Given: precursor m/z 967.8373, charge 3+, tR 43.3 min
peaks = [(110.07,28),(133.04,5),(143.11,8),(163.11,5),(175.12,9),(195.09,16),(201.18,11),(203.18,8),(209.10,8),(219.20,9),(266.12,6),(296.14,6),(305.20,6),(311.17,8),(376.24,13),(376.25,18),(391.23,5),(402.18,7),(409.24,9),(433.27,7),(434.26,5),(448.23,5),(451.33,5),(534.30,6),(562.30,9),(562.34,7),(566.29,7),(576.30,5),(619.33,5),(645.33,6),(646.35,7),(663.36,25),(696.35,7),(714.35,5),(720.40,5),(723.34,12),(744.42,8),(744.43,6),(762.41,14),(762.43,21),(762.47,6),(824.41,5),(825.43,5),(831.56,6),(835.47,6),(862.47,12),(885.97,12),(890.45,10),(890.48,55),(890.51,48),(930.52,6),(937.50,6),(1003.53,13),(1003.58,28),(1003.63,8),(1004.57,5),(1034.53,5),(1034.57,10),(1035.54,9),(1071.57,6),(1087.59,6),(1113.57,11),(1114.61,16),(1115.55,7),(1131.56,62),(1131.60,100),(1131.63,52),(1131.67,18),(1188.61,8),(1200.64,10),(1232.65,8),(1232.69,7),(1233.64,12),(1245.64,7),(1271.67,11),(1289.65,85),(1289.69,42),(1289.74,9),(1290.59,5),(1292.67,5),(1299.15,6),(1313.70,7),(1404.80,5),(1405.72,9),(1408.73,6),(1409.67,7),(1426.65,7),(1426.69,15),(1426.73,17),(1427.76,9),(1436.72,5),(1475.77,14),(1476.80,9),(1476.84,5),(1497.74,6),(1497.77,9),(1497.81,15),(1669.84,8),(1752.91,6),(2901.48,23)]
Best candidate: [iTRAQ8plex]-AGETVQIQC[Carbamidomethyl]LAHGTPPLTFQWSR
Estimated confidence: 99%
Runners-up: n/a
PTMs: an iTRAQ 8-plex tag on the N-terminus and carbamidomethylation on C9
Molecular formula: C122[13C]7H201N36[15N]O37S
Calculated monoisotopic mass: 2900.4910 Da
Precursor mass error: -0.3 ppm
Bond coverage: 19 of 22
Protein: Heparan sulfate proteoglycan 2 (HSPG2, A0ABI8AJX6)
Protein positions: 3339-3361
Taxon: Felis catus
Order not shown by the fragments: C9-L10, T18-F19, W21-S22
Peak labels: 1131.60 y9+; 1289.65 y11+; 890.48 b6+; 1131.63 b8+; 110.07 imm H; 1003.58 b7+; 663.36 b4+; 762.43 b5+; 376.25 b1+; 1426.73 y12+; 1114.61 b8-NH3+; 195.09 internal HG; 1475.77 b11+; 885.97 b14++; 1113.57 y9-H2O+; 1271.67 y11-H2O+; 562.30 b3+; 175.12 y1+; 1497.77 y13+; 209.10 internal AH; 744.42 b5-H2O+; 1232.65 y10+; 1669.84 b13+; 433.27 b2+; 402.18 internal QWS; 566.29 y9++; 937.50 y7+; 1752.91 b14-H2O+; 266.12 internal AHG; 645.33 y11++; 1408.73 y12-H2O+; 576.30 y4+; 133.04 imm C(cam); 448.23 y3+; 1034.53 y8+; 824.41 y6+

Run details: The origin of the sample is Felis catus. Sample conditions: time: 7 days post-infection. Protein cleavage by trypsin. Analysis was carried out on TripleTOF 5600.